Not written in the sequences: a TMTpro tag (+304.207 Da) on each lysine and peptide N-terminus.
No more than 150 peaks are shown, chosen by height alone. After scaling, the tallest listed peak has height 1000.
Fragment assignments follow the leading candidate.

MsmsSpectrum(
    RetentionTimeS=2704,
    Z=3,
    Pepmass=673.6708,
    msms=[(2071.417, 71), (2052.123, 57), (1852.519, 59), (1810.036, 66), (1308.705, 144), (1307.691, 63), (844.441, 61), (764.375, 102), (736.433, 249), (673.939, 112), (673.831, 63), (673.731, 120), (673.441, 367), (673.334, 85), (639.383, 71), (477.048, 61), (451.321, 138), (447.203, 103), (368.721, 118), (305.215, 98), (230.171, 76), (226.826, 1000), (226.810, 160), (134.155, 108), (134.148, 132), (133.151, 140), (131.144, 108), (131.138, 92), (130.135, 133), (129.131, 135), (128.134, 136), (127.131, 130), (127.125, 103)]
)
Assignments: y1+ +K = 451.321, y3+ +GM = 639.383, y4+ +P = 736.433, y4++ = 368.721, b4+ = 764.375, whole tag = 305.215, tag reporter = 127.125, tag reporter = 127.131, tag reporter = 128.134, tag reporter = 129.131, tag reporter = 130.135, tag reporter = 131.138, tag reporter = 131.144, tag reporter = 133.151, tag reporter = 134.148, tag reporter = 134.155
Best hit: NEDTM(ox)EATAPGMK
Confidence: high, 90%
Modifications: oxidation on M5
Bond coverage: 4 of 12
Protein: Uncharacterized protein (Bd0192, Q6MRA0)
Precursor neutral mass: 2017.991 Da
Order not shown by the fragments: N1-T4, M5-A9, G11-M12

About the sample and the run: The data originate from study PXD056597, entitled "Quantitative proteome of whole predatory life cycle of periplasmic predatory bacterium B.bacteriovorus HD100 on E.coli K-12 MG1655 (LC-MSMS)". The sample comes from Bdellovibrio bacteriovorus HD100. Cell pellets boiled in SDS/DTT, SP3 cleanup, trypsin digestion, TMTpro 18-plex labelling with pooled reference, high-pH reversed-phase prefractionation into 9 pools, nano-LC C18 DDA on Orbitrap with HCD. Sample details: strain: HD100 and K-12 MG1655; material: cell pellet; genotype: wild type; medium: Ca/HEPES buffer. Cleavage enzyme: trypsin. The data come from Orbitrap Fusion Lumos.